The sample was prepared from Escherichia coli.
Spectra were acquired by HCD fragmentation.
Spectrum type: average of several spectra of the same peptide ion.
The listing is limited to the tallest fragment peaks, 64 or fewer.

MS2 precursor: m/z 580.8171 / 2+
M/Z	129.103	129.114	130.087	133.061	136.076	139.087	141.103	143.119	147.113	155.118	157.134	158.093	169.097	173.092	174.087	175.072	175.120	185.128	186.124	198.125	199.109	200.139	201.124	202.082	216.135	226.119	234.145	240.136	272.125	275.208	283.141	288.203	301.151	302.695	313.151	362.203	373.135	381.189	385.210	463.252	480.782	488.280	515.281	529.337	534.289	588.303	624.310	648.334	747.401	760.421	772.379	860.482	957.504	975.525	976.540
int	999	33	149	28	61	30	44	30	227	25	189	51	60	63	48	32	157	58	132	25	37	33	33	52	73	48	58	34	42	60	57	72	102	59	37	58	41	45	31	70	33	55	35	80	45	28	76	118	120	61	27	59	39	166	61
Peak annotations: 147.11 (y1) | 234.15 (y2) | 362.20 (y4) | 463.25 (y5) | 534.29 (y6) | 648.33 (y7) | 747.40 (y8) | 860.48 (y9) | 186.12 (b2) | 301.15 (b3) | 129.10 (y1-H2O) | 130.09 (y1-NH3) | 216.14 (y2-H2O) | 957.50 (y10-H2O) | 169.10 (b2-NH3) | 283.14 (b3-H2O)
Peptide candidates:
#1 GKDLVNATGASK, very high, 99%
PTMs: none | Chemical formula: C48H85N15O18 | Calculated monoisotopic mass: 1159.6197 Da | Matched intensity: 53% | Order taken from the database: G1-K2, G9-A10